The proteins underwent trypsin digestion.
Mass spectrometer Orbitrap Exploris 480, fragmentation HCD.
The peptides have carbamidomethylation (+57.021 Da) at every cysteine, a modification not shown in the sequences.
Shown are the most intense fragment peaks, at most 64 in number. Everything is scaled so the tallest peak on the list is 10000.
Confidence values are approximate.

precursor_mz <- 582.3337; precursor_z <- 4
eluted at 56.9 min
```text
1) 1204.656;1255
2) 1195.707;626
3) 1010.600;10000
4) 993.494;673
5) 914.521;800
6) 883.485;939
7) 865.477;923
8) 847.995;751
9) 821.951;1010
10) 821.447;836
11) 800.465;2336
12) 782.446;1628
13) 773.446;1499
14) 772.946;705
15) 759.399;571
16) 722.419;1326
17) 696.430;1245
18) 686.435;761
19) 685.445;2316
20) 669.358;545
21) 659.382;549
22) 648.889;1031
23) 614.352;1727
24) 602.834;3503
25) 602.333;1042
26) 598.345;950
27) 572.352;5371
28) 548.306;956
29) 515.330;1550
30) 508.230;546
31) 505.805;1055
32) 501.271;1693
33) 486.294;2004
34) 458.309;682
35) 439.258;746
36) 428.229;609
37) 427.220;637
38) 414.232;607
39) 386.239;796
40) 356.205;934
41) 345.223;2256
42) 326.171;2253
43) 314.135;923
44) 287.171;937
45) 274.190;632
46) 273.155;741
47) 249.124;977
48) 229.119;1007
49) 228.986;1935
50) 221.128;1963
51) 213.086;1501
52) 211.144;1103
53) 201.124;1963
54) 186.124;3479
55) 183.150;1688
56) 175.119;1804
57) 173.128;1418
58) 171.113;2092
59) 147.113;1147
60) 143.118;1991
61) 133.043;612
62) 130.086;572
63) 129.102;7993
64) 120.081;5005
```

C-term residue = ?
Arginine, i.e. R.

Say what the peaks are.
120.081 is immonium F, 143.118 is internal-LG-CO, 171.113 is internal-LG, 173.128 is a2+, 175.119 is y1+, 183.150 is internal-PI-CO, 186.124 is internal-GK, 201.124 is b2+, 211.144 is internal-PI, 213.086 is internal-DP, 221.128 is internal-TF-CO, 229.119 is internal-ID, 249.124 is internal-TF, 273.155 is internal-SGK, 274.190 is y2+, 287.171 is internal-TGK, 326.171 is internal-IDP, 345.223 is y3+, 356.205 is b7++, 386.239 is b4+, 414.232 is internal-GKID, 439.258 is internal-PIDL, 458.309 is y4+, 505.805 is y10++, 515.330 is y5+, 572.352 is y6+, 614.352 is b6+, 648.889 is y13++, 722.419 is y14++, 772.946 is y15++, 782.446 is b8+, 800.465 is y8+, 821.447 is b16++, 821.951 is b16++ isotope, 865.477 is b9-H2O+, 883.485 is b9+, 1010.600 is y10+, 1195.707 is y12+

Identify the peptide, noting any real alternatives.
ISGKIDPATFTGKPIDLGGLAVR, probability 0.99
Probably mixed in: TPDLLPLCHPIPLEK/3 at m/z 581.66, with 147.113 is y1+, 314.135 is b3+, 427.220 is b4+, 486.294 is y4+, 696.430 is y6+